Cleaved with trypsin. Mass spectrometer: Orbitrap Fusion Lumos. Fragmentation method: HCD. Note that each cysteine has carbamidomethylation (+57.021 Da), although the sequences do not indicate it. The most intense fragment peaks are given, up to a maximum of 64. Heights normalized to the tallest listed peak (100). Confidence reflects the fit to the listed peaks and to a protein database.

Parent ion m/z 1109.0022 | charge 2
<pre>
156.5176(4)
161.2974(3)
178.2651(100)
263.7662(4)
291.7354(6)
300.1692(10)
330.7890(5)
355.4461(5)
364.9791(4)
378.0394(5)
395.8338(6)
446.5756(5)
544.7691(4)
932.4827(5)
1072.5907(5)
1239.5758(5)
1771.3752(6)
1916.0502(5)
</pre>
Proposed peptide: LWVDTCSEM(ox)FGGLDICAVK
Reliability: tentative
Peak labels: 300.1692 (b2) | 932.4827 (y9)